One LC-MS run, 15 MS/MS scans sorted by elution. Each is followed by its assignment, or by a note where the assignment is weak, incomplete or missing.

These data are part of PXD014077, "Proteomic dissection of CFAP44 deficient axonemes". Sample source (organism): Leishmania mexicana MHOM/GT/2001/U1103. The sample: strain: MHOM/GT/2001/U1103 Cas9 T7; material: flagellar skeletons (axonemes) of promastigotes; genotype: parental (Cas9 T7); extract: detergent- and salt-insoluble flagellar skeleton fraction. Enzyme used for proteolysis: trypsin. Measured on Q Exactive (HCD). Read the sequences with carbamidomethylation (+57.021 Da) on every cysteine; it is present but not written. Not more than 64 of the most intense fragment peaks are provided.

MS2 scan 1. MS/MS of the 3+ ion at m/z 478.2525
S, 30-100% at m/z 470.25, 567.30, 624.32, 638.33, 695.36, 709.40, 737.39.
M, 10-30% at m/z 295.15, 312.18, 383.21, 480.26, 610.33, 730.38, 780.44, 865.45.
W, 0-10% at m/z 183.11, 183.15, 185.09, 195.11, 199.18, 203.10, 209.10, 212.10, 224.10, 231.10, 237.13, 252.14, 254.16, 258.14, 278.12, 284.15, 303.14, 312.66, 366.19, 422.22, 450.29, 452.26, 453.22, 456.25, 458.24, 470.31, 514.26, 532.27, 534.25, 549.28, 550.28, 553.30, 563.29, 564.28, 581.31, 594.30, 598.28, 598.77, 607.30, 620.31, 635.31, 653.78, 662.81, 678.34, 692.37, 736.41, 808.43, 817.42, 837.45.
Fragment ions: 312.18 = y(2) | 383.21 = y(3) | 470.25 = y(4) | 567.30 = y(5) | 284.15 = y(5)^2 | 624.32 = y(6) | 312.66 = y(6)^2 | 695.36 = y(7) | 254.16 = b(2) | 480.26 = b(4) | 581.31 = b(5) | 638.33 = b(6) | 737.39 = b(7) | 808.43 = b(8) | 865.45 = b(9) | 295.15 = y(2)-NH3 | 366.19 = y(3)-NH3 | 453.22 = y(4)-NH3 | 550.28 = y(5)-NH3 | 607.30 = y(6)-NH3 | 678.34 = y(7)-NH3 | 237.13 = b(2)-NH3 | 563.29 = b(5)-H2O | 564.28 = b(5)-NH3 | 620.31 = b(6)-H2O | 452.26 = a(4) | 610.33 = a(6) | 709.40 = a(7) | 185.09 = int(PS) | 195.11 = int(PP) | 203.10 = int(ET-CO) | 209.10 = int(AH) | 231.10 = int(ET) | 258.14 = int(TGV)
Candidates: {"RPPETGVAGPSAHR selected as M+1": "confident, 99%"}
Chemical formula: C60H98N22O19 | Bond coverage: 10 of 13

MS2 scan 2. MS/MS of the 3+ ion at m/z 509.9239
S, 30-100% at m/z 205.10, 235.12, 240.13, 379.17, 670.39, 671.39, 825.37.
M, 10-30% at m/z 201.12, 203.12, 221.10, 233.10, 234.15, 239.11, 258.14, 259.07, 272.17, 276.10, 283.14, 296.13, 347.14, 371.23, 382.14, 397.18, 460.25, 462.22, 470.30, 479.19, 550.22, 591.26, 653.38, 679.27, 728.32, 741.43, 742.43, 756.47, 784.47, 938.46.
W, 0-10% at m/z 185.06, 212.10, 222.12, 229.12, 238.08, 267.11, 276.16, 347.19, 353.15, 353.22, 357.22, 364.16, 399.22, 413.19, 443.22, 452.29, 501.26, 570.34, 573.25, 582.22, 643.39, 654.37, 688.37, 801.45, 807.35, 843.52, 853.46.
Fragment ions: 276.16 = y(2) | 347.19 = y(3) | 462.22 = y(4) | 591.26 = y(5) | 296.13 = y(5)^2 | 728.32 = y(6) | 825.37 = y(7) | 413.19 = y(7)^2 | 938.46 = y(8) | 233.10 = b(2) | 258.14 = y(2)-H2O | 573.25 = y(5)-H2O | 807.35 = y(7)-H2O | 205.10 = a(2) | 353.22 = int(EKL-H2O) | 364.16 = int(PHE) | 371.23 = int(EKL) | 382.14 = int(HED) | 470.30 = int(VEKL) | 479.19 = int(PHED) | 550.22 = int(PHEDA) | 679.27 = int(PHEDAE)
Candidates: {"TMVEKLPHEDAEK selected as M+1": "confident, 99%"}
Chemical formula: C65H107N17O23S | Bond coverage: 8 of 12

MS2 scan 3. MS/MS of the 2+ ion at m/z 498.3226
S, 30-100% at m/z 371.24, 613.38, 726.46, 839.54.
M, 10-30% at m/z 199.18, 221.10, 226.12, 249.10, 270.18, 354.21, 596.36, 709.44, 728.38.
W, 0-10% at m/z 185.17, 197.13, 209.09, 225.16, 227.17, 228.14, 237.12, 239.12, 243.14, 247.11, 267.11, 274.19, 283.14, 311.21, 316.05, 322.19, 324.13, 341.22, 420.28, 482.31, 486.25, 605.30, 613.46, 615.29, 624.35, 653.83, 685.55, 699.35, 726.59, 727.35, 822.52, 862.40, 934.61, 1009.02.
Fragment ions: 274.19 = y(2) | 371.24 = y(3) | 613.38 = y(5) | 726.46 = y(6) | 839.54 = y(7) | 420.28 = y(7)^2 | 270.18 = b(3) | 354.21 = y(3)-NH3 | 482.31 = y(4)-NH3 | 709.44 = y(6)-NH3 | 822.52 = y(7)-NH3 | 197.13 = int(PV) | 199.18 = int(II-CO) | 227.17 = int(II) | 228.14 = int(IN) | 243.14 = int(NK) | 341.22 = int(IIN)
Candidates: {"GVIINKPVR": "confident, 99%"}
Chemical formula: C45H82N14O11 | Bond coverage: 5 of 8 | Cleavage: one end was not made by the enzyme

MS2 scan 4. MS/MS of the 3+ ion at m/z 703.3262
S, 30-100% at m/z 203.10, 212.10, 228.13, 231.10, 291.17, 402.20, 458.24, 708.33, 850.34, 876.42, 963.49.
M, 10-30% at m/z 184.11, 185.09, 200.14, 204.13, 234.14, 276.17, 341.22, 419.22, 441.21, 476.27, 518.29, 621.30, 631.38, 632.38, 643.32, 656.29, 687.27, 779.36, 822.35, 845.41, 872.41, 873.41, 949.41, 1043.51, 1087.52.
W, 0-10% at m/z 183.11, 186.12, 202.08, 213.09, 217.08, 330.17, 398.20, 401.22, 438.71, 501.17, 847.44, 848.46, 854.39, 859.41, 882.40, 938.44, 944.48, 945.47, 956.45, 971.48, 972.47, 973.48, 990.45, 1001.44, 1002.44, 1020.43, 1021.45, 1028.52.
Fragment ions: 458.24 = y(4) | 621.30 = y(5) | 708.33 = y(6) | 779.36 = y(7) | 876.42 = y(8) | 438.71 = y(8)^2 | 990.45 = y(9) | 1087.52 = y(10) | 687.27 = b(6) | 850.34 = b(7) | 949.41 = b(8) | 1020.43 = b(9) | 441.21 = y(4)-NH3 | 1002.44 = b(9)-H2O | 656.29 = b(12)-NH3^2 | 501.17 = int(M(ox)HTD) | 1021.45 = b(9) 13C
Candidates: {"SVM(ox)HTDYVAPNPASYPADR selected as M+1": "confident, 99%"}
Chemical formula: C91H135N25O31S | Bond coverage: 10 of 18

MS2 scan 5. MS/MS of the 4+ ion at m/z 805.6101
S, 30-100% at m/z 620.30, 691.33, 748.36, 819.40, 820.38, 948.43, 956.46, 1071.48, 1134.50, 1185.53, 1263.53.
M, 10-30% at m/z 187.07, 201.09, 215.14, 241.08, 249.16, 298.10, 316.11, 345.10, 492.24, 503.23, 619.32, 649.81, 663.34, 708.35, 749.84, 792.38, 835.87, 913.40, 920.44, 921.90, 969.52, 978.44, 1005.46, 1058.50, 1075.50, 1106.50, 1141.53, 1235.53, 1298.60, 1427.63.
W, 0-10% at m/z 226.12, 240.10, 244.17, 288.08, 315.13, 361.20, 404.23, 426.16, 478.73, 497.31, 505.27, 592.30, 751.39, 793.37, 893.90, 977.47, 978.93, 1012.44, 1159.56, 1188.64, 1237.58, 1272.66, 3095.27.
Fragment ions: 404.23 = y(4) | 505.27 = y(5) | 619.32 = y(6) | 748.36 = y(7) | 819.40 = y(8) | 956.46 = y(9) | 478.73 = y(9)^2 | 1071.48 = y(10) | 1185.53 = y(11) | 1298.60 = y(12) | 649.81 = y(12)^2 | 749.84 = y(14)^2 | 835.87 = y(16)^2 | 921.90 = y(18)^2 | 978.44 = y(19)^2 | 361.20 = b(3) | 492.24 = b(4) | 620.30 = b(5) | 691.33 = b(6) | 820.38 = b(7) | 948.43 = b(8) | 1005.46 = b(9) | 503.23 = b(9)^2 | 1134.50 = b(10) | 1263.53 = b(11) | 592.30 = a(5) | 663.34 = a(6) | 792.38 = a(7) | 920.44 = a(8) | 977.47 = a(9) | 1106.50 = a(10) | 187.07 = int(GE) | 201.09 = int(AE) | 288.08 = int(DGD) | 298.10 = int(GEE-H2O) | 315.13 = int(EQG) | 316.11 = int(GEE) | 345.10 = int(GDGD)
Candidates: {"RGFMQAEQGEELGDGDAELNDHAENTTGAR selected as M+1": "confident, 99%"}
Chemical formula: C129H200N42O53S | Bond coverage: 21 of 29

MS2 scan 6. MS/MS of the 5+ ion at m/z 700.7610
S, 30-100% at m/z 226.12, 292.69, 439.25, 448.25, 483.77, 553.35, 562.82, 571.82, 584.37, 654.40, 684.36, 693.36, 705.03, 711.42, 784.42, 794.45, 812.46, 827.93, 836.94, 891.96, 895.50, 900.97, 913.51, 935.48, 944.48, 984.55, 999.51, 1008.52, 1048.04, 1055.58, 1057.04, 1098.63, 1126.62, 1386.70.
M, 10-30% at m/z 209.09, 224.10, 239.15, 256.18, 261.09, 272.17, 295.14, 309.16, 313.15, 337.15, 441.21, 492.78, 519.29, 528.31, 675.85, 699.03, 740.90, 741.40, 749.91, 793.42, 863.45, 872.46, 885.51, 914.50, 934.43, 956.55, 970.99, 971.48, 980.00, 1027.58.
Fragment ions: 272.17 = y(2) | 584.37 = y(4) | 292.69 = y(4)^2 | 571.82 = y(10)^2 | 693.36 = y(13)^2 | 749.91 = y(14)^2 | 793.42 = y(15)^2 | 836.94 = y(16)^2 | 872.46 = y(17)^2 | 900.97 = y(18)^2 | 944.48 = y(19)^2 | 980.00 = y(20)^2 | 1008.52 = y(21)^2 | 1057.04 = y(22)^2 | 705.03 = y(22)^3 | 256.18 = b(2) | 553.35 = b(5) | 654.40 = b(6) | 711.42 = b(7) | 812.46 = b(8) | 913.51 = b(9) | 984.55 = b(10) | 492.78 = b(10)^2 | 1055.58 = b(11) | 1126.62 = b(12) | 1386.70 = b(14) | 562.82 = y(10)-H2O^2 | 684.36 = y(13)-H2O^2 | 740.90 = y(14)-H2O^2 | 784.42 = y(15)-H2O^2 | 827.93 = y(16)-H2O^2 | 863.45 = y(17)-H2O^2 | 891.96 = y(18)-H2O^2 | 935.48 = y(19)-H2O^2 | 970.99 = y(20)-H2O^2 | 999.51 = y(21)-H2O^2 | 1048.04 = y(22)-H2O^2 | 239.15 = b(2)-NH3 | 794.45 = b(8)-H2O | 895.50 = b(9)-H2O | 448.25 = b(9)-H2O^2 | 483.77 = b(10)-H2O^2 | 519.29 = b(11)-H2O^2 | 885.51 = a(9) | 956.55 = a(10) | 1027.58 = a(11) | 1098.63 = a(12) | 226.12 = int(PGA) | 261.09 = int(ME) | 313.15 = int(PGAS) | 441.21 = int(PGASGA) | 741.40 = y(14)-H2O^2 13C
Candidates: {"VRPTVTGTTAAAMEPGASGASSLGADSLTAADRRPR selected as M+1": "confident, 99%"}
Chemical formula: C143H244N48O52S | Bond coverage: 22 of 35

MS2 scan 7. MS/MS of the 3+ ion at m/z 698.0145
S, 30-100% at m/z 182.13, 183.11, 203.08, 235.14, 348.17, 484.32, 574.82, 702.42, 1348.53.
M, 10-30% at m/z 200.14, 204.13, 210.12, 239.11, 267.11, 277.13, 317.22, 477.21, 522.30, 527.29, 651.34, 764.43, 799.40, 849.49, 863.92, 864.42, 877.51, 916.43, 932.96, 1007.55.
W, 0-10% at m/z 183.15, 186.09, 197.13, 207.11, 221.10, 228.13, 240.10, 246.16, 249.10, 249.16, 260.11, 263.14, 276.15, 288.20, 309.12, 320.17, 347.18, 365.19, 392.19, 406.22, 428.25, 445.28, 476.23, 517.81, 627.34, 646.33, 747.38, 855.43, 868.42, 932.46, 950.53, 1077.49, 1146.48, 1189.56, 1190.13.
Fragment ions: 246.16 = y(2) | 522.30 = y(4) | 651.34 = y(5) | 764.43 = y(6) | 877.51 = y(7) | 574.82 = y(9)^2 | 799.40 = y(13)^2 | 863.92 = y(14)^2 | 932.46 = y(15)^2 | 228.13 = b(2) | 365.19 = b(3) | 392.19 = y(3)-NH3 | 210.12 = b(2)-H2O | 347.18 = b(3)-H2O | 348.17 = b(3)-NH3 | 476.23 = b(4)-H2O | 477.21 = b(4)-NH3 | 200.14 = a(2) | 864.42 = y(14)^2 13C | 932.96 = y(15)^2 13C
Candidates: {"QVHEYNGDDRIIEIYAR selected as M+1": "confident, 99%"}
Chemical formula: C91H139N27O30 | Bond coverage: 9 of 16

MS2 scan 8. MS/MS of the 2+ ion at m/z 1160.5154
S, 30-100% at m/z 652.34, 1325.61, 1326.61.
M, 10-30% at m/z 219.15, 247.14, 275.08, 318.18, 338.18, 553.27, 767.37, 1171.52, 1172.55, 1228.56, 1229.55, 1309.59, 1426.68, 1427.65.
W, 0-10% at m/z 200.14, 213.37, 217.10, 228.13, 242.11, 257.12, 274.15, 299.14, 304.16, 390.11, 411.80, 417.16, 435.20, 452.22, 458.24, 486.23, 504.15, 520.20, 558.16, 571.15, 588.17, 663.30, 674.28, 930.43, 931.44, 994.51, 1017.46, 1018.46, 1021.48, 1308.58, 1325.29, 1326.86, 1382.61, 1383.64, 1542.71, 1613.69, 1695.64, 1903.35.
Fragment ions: 338.18 = y(2) | 452.22 = y(3) | 553.27 = y(4) | 652.34 = y(5) | 767.37 = y(6) | 930.43 = y(7) | 1017.46 = y(8) | 1171.52 = y(10) | 1228.56 = y(11) | 1325.61 = y(12) | 247.14 = b(2) | 318.18 = b(3) | 663.30 = b(6) | 435.20 = y(3)-NH3 | 1308.58 = y(12)-NH3 | 486.23 = b(5)-NH3 | 219.15 = a(2) | 242.11 = int(PGS) | 257.12 = int(AAN) | 275.08 = int(NC) | 390.11 = int(CND) | 417.16 = int(AANC) | 504.15 = int(NCND) | 520.20 = int(PGSYD) | 931.44 = y(7) 13C | 1018.46 = y(8) 13C | 1309.59 = y(12)-NH3 13C | 1326.61 = y(12) 13C
Candidates: {"FVAANCNDTPGPGSYDVTNYR selected as M+2": "fairly confident, 95%"}
Chemical formula: C99H144N28O35S | Bond coverage: 13 of 20

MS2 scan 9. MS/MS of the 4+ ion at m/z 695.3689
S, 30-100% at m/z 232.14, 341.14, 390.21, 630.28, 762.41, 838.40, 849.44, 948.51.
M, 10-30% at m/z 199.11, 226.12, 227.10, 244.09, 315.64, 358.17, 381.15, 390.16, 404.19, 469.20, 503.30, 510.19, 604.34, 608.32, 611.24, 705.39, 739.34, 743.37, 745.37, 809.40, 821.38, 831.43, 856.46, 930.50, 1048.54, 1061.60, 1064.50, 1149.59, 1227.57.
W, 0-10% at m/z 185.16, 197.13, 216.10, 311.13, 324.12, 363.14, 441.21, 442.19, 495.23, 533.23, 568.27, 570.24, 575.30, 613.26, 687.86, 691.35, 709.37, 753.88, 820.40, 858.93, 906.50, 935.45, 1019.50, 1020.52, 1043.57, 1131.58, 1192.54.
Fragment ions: 390.21 = y(4) | 503.30 = y(5) | 604.34 = y(6) | 705.39 = y(7) | 762.41 = y(8) | 849.44 = y(9) | 948.51 = y(10) | 1061.60 = y(11) | 244.09 = b(2) | 381.15 = b(3) | 510.19 = b(4) | 611.24 = b(5) | 739.34 = b(6) | 935.45 = b(8) | 1048.54 = b(9) | 1149.59 = b(10) | 575.30 = b(10)^2 | 687.86 = b(12)^2 | 745.37 = b(13)^2 | 809.40 = b(14)^2 | 858.93 = b(15)^2 | 831.43 = y(9)-H2O | 930.50 = y(10)-H2O | 856.46 = y(17)-H2O^2 | 363.14 = b(3)-H2O | 1131.58 = b(10)-H2O | 216.10 = a(2) | 197.13 = int(PV) | 199.11 = int(TP) | 226.12 = int(PQ) | 341.14 = int(PQD) | 469.20 = int(PQDQ) | 568.27 = int(PQDQV)
Candidates: {"DQHETKPVITPQDQVIVSGTTIGASR selected as M+1": "confident, 98%"}
Chemical formula: C118H197N35O42 | Bond coverage: 19 of 25

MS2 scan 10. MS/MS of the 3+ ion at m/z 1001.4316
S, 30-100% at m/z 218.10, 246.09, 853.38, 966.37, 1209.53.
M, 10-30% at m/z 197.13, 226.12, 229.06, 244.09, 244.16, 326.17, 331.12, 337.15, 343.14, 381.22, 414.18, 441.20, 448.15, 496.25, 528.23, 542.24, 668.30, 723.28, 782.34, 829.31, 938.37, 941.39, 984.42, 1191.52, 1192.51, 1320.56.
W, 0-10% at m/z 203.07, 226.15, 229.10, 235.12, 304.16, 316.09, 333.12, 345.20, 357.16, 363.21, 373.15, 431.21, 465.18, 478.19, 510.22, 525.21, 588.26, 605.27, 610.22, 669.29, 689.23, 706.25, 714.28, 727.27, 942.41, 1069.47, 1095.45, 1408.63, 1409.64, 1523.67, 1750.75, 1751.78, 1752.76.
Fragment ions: 244.16 = y(2) | 381.22 = y(3) | 496.25 = y(4) | 668.30 = y(6) | 782.34 = y(7) | 853.38 = y(8) | 984.42 = y(9) | 1209.53 = y(11) | 605.27 = y(11)^2 | 669.29 = y(12)^2 | 1408.63 = y(13) | 1750.75 = y(16) | 246.09 = b(2) | 333.12 = b(3) | 448.15 = b(4) | 723.28 = b(6) | 226.15 = y(2)-H2O | 363.21 = y(3)-H2O | 1095.45 = y(10)-NH3 | 1191.52 = y(11)-H2O | 1192.51 = y(11)-NH3 | 1320.56 = y(12)-NH3 | 229.06 = b(2)-NH3 | 316.09 = b(3)-NH3 | 706.25 = b(6)-NH3 | 218.10 = a(2) | 197.13 = int(PV) | 203.07 = int(SD) | 226.12 = int(QP) | 229.10 = int(PM) | 235.12 = int(HP) | 244.09 = int(DQ) | 326.17 = int(PVE) | 331.12 = int(SDQ) | 343.14 = int(PMN) | 357.16 = int(PQM) | 414.18 = int(PMNA) | 441.20 = int(PVED) | 478.19 = int(SDQF) | 528.23 = int(PVEDS) | 542.24 = int(PMNAQ) | 1409.64 = y(13) 13C
Candidates: {"NMSDQFPVEDSPMNAQPQMANGDDHPK selected as M+2": "fairly confident, 95%"}
Chemical formula: C123H186N36O46S3 | Bond coverage: 15 of 26

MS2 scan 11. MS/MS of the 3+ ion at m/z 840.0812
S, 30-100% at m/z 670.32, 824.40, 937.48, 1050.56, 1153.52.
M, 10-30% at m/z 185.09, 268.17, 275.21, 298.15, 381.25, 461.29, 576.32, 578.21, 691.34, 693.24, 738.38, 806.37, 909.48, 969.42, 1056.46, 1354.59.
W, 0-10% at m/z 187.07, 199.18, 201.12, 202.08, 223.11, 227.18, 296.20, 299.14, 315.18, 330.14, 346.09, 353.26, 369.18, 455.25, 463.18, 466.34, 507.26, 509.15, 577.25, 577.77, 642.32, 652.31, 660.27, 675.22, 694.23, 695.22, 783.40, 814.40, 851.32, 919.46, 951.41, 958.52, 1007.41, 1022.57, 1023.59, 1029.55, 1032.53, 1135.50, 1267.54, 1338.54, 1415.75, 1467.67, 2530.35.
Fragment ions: 275.21 = y(2) | 461.29 = y(3) | 576.32 = y(4) | 691.34 = y(5) | 806.37 = y(6) | 969.42 = y(7) | 1056.46 = y(8) | 1153.52 = y(9) | 1267.54 = y(10) | 1354.59 = y(11) | 1467.67 = y(12) | 507.26 = b(5) | 670.32 = b(6) | 824.40 = b(8) | 937.48 = b(9) | 1050.56 = b(10) | 951.41 = y(7)-H2O | 1135.50 = y(9)-H2O | 652.31 = b(6)-H2O | 919.46 = b(9)-H2O | 1032.53 = b(10)-H2O | 642.32 = a(6) | 909.48 = a(9) | 1022.57 = a(10) | 185.09 = int(PS) | 199.18 = int(LL-CO) | 201.12 = int(LS) | 202.08 = int(SN) | 227.18 = int(LL) | 268.17 = int(PGL) | 299.14 = int(SNP) | 315.18 = int(WK) | 346.09 = int(DDD) | 381.25 = int(PGLL) | 463.18 = int(PSYD) | 509.15 = int(YDDD) | 578.21 = int(PSYDD) | 693.24 = int(PSYDDD)
Candidates: {"KGTYGYPGLLLSNPSYDDDWKK selected as M+1": "confident, 99%"}
Chemical formula: C116H169N27O36 | Bond coverage: 15 of 21

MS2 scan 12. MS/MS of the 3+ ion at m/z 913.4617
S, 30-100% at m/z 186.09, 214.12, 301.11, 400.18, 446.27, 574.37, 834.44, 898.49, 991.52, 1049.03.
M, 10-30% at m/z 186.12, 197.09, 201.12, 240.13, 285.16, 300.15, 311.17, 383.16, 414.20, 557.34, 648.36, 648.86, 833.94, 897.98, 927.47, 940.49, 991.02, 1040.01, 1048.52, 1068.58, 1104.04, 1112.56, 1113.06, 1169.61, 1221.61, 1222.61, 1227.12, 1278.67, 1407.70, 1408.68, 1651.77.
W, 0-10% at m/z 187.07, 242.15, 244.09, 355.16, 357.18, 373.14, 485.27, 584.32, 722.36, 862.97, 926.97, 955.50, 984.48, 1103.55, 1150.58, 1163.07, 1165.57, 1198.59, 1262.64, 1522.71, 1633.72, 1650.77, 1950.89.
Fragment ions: 574.37 = y(5) | 1068.58 = y(10) | 648.36 = y(12)^2 | 897.98 = y(16)^2 | 955.50 = y(17)^2 | 991.02 = y(18)^2 | 1048.52 = y(19)^2 | 1113.06 = y(20)^2 | 1169.61 = y(21)^2 | 1227.12 = y(22)^2 | 1262.64 = y(23)^2 | 214.12 = b(2) | 285.16 = b(3) | 400.18 = b(4) | 557.34 = y(5)-NH3 | 1040.01 = y(19)-NH3^2 | 1104.04 = y(20)-H2O^2 | 197.09 = b(2)-NH3 | 383.16 = b(4)-NH3 | 1651.77 = b(15)-H2O | 186.12 = a(2) | 186.09 = int(NA) | 187.07 = int(AD) | 201.12 = int(SL) | 300.15 = int(ADI) | 301.11 = int(NAD) | 414.20 = int(NADI) | 648.86 = y(12)^2 13C | 898.49 = y(16)^2 13C | 991.52 = y(18)^2 13C | 1049.03 = y(19)^2 13C
Candidates: {"VNADIQ(deam)DADAWLEARPNPADSLARK selected as M+1": "tentative, 60%", "VNADIQDADAWLEARPNPADSLARK selected as M+2": "doubtful, 25%"}

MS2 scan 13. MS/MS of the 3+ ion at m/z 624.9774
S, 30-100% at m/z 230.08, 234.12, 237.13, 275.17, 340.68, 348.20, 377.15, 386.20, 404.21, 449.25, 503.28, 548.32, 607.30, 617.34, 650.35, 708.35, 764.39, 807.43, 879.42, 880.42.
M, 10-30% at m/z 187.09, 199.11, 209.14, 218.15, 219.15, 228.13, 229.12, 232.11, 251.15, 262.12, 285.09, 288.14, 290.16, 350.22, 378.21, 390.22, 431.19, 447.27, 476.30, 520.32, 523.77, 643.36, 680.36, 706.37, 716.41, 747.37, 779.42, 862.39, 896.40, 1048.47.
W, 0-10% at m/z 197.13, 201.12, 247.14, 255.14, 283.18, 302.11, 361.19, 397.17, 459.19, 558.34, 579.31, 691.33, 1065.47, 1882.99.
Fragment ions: 218.15 = y(2) | 275.17 = y(3) | 404.21 = y(4) | 503.28 = y(5) | 650.35 = y(6) | 764.39 = y(7) | 879.42 = y(8) | 199.11 = b(2) | 449.25 = b(4) | 548.32 = b(5) | 708.35 = b(6) | 807.43 = b(7) | 201.12 = y(2)-NH3 | 386.20 = y(4)-H2O | 747.37 = y(7)-NH3 | 862.39 = y(8)-NH3 | 1048.47 = y(9)-NH3 | 520.32 = a(5) | 680.36 = a(6) | 779.42 = a(7) | 209.14 = int(HV-CO) | 219.15 = int(FV-CO) | 229.12 = int(VE) | 230.08 = int(DN) | 234.12 = int(NF-CO) | 237.13 = int(HV) | 247.14 = int(FV) | 251.15 = int(LH) | 262.12 = int(NF) | 302.11 = int(WD) | 348.20 = int(PLH) | 350.22 = int(LHV) | 361.19 = int(NFV) | 377.15 = int(DNF) | 397.17 = int(HVC) | 447.27 = int(PLHV) | 607.30 = int(PLHVC) | 706.37 = int(PLHVCV) | 880.42 = y(8) 13C
Candidates: {"TPLHVCVWDNFVEGAK selected as M+1": "confident, 99%"}
Chemical formula: C85H126N22O24S | Bond coverage: 12 of 15

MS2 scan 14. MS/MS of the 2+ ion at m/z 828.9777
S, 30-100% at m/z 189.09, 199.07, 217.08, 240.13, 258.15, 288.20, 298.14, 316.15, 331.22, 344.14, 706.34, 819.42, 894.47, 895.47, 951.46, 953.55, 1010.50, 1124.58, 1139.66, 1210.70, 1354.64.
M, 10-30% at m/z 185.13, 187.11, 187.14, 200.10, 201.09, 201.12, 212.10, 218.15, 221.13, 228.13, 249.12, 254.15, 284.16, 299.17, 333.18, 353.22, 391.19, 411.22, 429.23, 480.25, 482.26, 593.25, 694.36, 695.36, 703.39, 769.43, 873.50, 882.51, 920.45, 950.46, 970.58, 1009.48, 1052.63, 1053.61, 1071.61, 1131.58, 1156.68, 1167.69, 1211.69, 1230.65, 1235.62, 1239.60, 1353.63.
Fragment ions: 331.22 = y(2) | 970.58 = y(8) | 1156.68 = y(10) | 217.08 = b(2) | 316.15 = b(3) | 429.23 = b(4) | 769.43 = y(6)-NH3 | 882.51 = y(7)-NH3 | 953.55 = y(8)-NH3 | 1052.63 = y(9)-NH3 | 1139.66 = y(10)-NH3 | 1210.70 = y(11)-NH3 | 199.07 = b(2)-H2O | 298.14 = b(3)-H2O | 411.22 = b(4)-H2O | 482.26 = b(5)-H2O | 189.09 = a(2) | 240.13 = int(ASV-H2O) | 258.15 = int(ASV)
Candidates: {"ESVLASVALQVVERR selected as M+1": "fairly confident, 90%"}
Chemical formula: C71H126N22O23 | Bond coverage: 6 of 14

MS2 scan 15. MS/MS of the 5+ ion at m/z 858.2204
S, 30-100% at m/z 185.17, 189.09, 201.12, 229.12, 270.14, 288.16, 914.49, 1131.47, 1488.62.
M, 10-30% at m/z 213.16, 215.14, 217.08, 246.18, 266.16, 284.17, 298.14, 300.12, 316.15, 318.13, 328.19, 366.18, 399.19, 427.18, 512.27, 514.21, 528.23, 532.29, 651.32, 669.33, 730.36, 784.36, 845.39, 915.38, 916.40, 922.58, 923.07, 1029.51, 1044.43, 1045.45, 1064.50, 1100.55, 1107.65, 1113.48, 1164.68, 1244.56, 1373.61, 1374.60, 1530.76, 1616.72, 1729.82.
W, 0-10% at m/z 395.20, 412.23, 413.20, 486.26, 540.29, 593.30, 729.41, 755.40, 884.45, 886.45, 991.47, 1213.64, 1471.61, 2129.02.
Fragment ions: 284.17 = y(2) | 412.23 = y(3) | 540.29 = y(4) | 669.33 = y(5) | 784.36 = y(6) | 1131.47 = y(9) | 1244.56 = y(10) | 1373.61 = y(11) | 1488.62 = y(12) | 1616.72 = y(13) | 1729.82 = y(14) | 1064.50 = y(18)^2 | 991.47 = y(25)^3 | 189.09 = b(2) | 288.16 = b(3) | 266.16 = y(2)-H2O | 395.20 = y(3)-NH3 | 651.32 = y(5)-H2O | 514.21 = y(8)-NH3^2 | 1471.61 = y(12)-NH3 | 270.14 = b(3)-H2O | 185.17 = int(VI-CO) | 201.12 = int(LS) | 213.16 = int(VI) | 215.14 = int(TL) | 217.08 = int(SE) | 229.12 = int(ID) | 298.14 = int(DLS-H2O) | 300.12 = int(SET-H2O) | 316.15 = int(DLS) | 318.13 = int(SET) | 328.19 = int(VID) | 366.18 = int(LHD) | 399.19 = int(PTAE) | 486.26 = int(EIKD) | 512.27 = int(PTAEI) | 1374.60 = y(11) 13C
Candidates: {"TSVIDLSETLAALHDIQHVDPTAEIKDELSEMDEQQHK selected as M+1": "leaning, 80%", "TSVIDLSETLAALHDIQ(deam)HVDPTAEIKDELSEMDEQQHK": "doubtful, 10%"}